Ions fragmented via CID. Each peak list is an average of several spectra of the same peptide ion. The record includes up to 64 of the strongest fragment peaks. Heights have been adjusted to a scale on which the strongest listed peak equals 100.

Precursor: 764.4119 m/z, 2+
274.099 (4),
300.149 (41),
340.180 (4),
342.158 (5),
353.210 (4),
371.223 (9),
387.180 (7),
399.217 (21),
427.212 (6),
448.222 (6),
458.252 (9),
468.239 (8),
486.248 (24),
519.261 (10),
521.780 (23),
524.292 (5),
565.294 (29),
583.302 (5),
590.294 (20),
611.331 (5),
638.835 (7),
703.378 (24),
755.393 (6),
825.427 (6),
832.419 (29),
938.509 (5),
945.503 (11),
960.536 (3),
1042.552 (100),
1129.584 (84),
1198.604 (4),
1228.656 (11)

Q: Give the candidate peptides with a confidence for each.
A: ADLVSPLELAASWR [confident]

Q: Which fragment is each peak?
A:
  448.222 y3
  519.261 y4
  590.294 y5
  703.378 y6
  832.419 y7
  945.503 y8
  1042.552 y9
  521.780 y9(2+)
  1129.584 y10
  565.294 y10(2+)
  1228.656 y11
  300.149 b3
  399.217 b4
  486.248 b5
  583.302 b6
  825.427 b8
  938.509 b9
  468.239 b5-18
  371.223 a4
  458.252 a5
  755.393 precursor-18(2+)
  340.180 int. PLE
  427.212 int. SPLE
  524.292 int. PLELA

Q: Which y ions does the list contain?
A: y3, y4, y5, y6, y7, y8, y9, y10 and y11.

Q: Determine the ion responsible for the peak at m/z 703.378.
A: m/z 703.378 is assigned as y6, that is, the last 6 residues (LAASWR), charge 1+.

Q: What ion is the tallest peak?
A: The peak at m/z 1042.552 comes from y9, that is, the last 9 residues (PLELAASWR), charge 1+.

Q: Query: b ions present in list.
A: b3, b4, b5, b6, b8 and b9.